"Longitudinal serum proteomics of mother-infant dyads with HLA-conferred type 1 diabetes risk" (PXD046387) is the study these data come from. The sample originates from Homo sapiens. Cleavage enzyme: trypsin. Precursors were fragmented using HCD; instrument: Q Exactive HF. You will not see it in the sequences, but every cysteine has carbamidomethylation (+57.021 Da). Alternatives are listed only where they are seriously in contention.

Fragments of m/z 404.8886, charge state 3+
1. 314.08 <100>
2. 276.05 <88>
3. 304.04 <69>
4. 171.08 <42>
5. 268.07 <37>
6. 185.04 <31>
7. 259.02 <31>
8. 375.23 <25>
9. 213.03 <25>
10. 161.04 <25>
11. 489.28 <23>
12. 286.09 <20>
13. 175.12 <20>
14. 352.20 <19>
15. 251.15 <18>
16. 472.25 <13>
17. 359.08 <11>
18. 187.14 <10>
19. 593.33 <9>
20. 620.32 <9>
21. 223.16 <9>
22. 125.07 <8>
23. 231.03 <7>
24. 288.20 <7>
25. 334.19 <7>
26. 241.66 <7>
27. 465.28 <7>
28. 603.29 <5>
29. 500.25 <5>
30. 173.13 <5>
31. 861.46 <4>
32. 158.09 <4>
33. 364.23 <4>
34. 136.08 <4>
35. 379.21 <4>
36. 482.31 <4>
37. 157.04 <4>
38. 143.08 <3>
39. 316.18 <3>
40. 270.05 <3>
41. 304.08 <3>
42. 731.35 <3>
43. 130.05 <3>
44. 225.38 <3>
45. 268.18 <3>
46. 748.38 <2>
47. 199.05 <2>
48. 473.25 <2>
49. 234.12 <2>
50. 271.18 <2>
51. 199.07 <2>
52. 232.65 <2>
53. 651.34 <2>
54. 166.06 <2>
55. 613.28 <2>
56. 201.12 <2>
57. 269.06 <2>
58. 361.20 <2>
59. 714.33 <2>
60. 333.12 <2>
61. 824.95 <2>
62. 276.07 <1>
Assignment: TLHLQMNSLR
Reliability: near certain
Modified residues: none; Calculated mass: 1211.6445 Da; Precursor error: -0.4 ppm; Bond coverage: 7 of 9; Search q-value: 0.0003; Precursor neutral mass: 1211.644 Da; Specificity: one end was not made by the enzyme; Stretches of unproven order: T1-H3
Peak identities: 175.12: y1; 288.20: y2; 375.23: y3; 489.28: y4; 620.32: y5; 748.38: y6; 861.46: y7; 352.20: b3; 465.28: b4; 593.33: b5; 158.09: y1-NH3; 271.18: y2-NH3; 472.25: y4-NH3; 603.29: y5-NH3; 731.35: y6-NH3; 334.19: b3-H2O; 187.14: a2; 364.23: internal LHL; 379.21: internal HLQ